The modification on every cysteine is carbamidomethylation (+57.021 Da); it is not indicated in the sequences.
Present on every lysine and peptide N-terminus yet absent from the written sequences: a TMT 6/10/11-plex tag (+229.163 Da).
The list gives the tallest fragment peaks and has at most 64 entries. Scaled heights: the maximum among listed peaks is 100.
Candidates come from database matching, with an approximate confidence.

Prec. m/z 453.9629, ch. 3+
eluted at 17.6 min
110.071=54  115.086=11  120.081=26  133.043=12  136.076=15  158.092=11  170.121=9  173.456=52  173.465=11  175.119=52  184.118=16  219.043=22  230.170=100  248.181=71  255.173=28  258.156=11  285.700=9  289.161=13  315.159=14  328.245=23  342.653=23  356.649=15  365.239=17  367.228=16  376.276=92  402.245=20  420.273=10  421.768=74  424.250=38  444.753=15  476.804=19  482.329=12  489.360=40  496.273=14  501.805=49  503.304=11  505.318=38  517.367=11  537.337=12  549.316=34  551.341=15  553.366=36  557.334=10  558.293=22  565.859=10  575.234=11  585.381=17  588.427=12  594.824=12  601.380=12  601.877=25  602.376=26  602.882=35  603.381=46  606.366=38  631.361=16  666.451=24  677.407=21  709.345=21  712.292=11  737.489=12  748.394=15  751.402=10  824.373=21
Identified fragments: 376.28 [y1], 505.32 [y2], 606.37 [y3], 677.41 [y4], 285.70 [b3++], 482.33 [b2-NH3], 553.37 [b3-NH3], 666.45 [b4-NH3], 737.49 [b5-NH3], 230.17 [intact tag]
Possible sequences:
  RLALATEK, 99%
Chemical formula: C55[13C]8H112N14[15N]2O16 | Precursor error: +1.3 ppm | Cleavages seen: 5 of 7 | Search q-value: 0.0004 | Protein: Outer dynein arm-docking complex subunit 2 (ODAD2, Q5T2S8) | Residues: 1033-1040 | Neutral mass: 1358.867 Da | Residues the ladder does not order: R1-A3

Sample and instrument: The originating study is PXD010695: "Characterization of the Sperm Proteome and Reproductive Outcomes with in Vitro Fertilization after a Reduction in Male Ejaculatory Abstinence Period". In terms of species, the sample is from Homo sapiens. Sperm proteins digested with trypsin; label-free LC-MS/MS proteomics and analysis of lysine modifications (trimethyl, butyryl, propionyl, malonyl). Sample conditions: material: sperm from semen; clinical group: normal. Enzyme used for proteolysis: trypsin. Fragmentation: HCD; instrument: Orbitrap Fusion.